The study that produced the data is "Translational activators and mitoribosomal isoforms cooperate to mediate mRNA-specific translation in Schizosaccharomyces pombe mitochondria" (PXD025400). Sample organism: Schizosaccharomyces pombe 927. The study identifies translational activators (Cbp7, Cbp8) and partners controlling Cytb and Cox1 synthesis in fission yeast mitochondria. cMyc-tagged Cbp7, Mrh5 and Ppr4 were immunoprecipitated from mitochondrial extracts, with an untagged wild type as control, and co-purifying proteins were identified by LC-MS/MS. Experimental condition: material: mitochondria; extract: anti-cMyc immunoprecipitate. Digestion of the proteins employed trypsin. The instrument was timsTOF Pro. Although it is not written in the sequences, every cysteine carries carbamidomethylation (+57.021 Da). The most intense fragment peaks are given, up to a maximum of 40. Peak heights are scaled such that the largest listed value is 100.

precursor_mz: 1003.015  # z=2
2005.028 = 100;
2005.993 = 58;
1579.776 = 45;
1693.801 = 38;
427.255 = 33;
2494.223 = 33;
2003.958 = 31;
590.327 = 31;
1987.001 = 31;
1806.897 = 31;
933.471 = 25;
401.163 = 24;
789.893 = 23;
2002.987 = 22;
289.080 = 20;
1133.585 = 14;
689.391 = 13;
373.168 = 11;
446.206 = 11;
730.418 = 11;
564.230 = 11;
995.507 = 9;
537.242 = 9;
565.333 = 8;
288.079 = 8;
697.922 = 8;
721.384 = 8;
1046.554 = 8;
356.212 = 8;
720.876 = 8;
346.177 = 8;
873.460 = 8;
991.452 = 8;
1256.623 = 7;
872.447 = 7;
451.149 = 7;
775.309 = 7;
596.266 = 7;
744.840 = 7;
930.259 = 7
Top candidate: VVLDPSFNSIDEVTNVTR [probable]
Explained intensity: 44%; Bonds covered: 8 of 17; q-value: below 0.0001; Taxon: Schizosaccharomyces pombe; Neutral mass: 2004.015 Da; Order not shown by the fragments: P5-N8, D11-E12, T14-R18
Matched peaks:
y5	590.327
y6	689.391
y8	933.471
y9	1046.554
y10	1133.585
y14++	789.893
y15	1693.801
y16	1806.897
b4	427.255
b8	872.447
prec	2005.028
int(PSFN)	446.206